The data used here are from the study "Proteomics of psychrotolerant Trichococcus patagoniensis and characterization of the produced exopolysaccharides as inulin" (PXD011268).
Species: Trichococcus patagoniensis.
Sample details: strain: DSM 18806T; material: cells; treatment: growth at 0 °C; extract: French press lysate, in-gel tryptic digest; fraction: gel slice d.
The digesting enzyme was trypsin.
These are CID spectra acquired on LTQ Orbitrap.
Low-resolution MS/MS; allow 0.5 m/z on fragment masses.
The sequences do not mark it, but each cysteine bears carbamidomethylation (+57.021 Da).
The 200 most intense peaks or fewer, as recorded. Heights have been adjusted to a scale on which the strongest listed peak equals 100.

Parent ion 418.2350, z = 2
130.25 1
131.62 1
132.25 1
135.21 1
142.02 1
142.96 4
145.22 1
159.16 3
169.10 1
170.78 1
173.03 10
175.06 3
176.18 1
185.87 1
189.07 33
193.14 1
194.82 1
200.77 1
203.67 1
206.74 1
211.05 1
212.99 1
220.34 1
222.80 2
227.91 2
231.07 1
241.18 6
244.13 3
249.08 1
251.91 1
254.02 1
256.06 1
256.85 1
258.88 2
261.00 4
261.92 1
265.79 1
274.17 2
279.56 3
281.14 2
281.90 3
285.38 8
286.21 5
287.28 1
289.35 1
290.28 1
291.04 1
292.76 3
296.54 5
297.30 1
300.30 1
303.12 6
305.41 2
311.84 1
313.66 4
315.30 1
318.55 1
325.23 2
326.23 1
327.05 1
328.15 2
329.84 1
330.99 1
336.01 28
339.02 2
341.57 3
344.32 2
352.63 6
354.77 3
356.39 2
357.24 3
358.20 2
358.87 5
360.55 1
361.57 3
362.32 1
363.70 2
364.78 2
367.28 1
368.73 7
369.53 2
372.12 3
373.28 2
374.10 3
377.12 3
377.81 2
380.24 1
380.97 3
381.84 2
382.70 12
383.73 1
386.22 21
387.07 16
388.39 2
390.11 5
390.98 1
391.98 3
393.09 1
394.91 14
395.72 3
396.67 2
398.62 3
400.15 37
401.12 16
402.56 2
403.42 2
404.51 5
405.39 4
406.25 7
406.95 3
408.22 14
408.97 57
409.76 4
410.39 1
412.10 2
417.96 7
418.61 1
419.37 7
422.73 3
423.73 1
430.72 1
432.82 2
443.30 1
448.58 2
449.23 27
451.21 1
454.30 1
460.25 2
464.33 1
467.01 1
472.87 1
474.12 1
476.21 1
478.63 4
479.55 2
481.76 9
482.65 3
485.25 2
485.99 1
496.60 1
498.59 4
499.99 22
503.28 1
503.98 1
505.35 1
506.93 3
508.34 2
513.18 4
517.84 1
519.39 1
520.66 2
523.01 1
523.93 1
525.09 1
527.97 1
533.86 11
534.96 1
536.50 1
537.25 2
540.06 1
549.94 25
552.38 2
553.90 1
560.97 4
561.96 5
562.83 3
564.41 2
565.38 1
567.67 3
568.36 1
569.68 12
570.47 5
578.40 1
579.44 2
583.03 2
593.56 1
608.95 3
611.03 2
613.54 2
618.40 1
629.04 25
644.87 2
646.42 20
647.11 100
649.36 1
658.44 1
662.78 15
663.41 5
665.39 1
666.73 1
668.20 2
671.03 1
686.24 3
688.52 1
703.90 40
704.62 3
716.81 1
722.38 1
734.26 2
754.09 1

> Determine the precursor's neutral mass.
Subtract 1.00728 from the m/z and multiply the result by 2: 834.455 Da.

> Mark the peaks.
y2 189.07, y3 336.01, y4 449.23, y5 549.94, y7 734.26, b2 173.03, b5 499.99, b6 647.11, b7-H2O 686.24, precursor-H2O++ 408.97

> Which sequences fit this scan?
TALTLM(ox)GL (firm, 99%)

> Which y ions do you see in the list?
y2, y3, y4, y5 and y7.

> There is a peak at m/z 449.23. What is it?
What appears at m/z 449.23 is y4, namely the last 4 residues (LMGL), charge 1+.